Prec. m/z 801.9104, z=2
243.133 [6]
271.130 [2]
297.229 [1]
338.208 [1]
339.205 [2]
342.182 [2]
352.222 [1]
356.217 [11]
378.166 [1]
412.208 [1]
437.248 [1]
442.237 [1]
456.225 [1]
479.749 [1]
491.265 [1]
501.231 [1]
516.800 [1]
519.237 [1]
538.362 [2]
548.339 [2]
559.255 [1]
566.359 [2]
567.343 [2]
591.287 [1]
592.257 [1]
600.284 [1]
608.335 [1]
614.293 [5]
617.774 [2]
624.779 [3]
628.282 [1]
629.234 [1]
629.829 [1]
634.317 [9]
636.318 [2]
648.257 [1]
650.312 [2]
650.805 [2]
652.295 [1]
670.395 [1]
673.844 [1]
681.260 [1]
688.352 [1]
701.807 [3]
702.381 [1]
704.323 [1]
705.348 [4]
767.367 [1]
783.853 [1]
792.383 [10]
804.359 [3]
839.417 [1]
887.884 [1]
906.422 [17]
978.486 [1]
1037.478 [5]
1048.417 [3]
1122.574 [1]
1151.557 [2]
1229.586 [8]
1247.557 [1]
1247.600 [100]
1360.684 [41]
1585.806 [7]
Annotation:
634.317	y6
705.348	y7 +A
792.383	y8 +S
906.422	y9 +N
1037.478	y10 +M
519.237	y10^2
1247.600	y12 +PL
1360.684	y13 +L
243.133	b2 +EI
356.217	b3 +L
566.359	b5 +PL
1229.586	y12-H2O
338.208	b3-H2O
548.339	b5-H2O
538.362	a5
342.182	int. PLM
456.225	int. PLMN
614.293	int. PLMNSA
Peptide: EILPLMNSAGSLSDR
Assignment confidence: 0.99
Not ruled out: none found
Formula: C67H115N19O24S
Mass error: -1.3 ppm
Cleavages seen: 7 of 14
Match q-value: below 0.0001
Source protein: TATA-binding protein-associated factor MOT1 (MOT1, P32333)
Residues: 1154-1168
Measured neutral mass: 1601.806 Da

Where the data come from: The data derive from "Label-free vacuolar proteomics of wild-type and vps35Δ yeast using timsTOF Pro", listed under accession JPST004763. Origin (species): Saccharomyces cerevisiae. The sample: strain: BY4741; material: isolated vacuoles; genotype: vps35 deletion; time: stationary phase. Digestion: trypsin. The mass spectrometer was timsTOF Pro.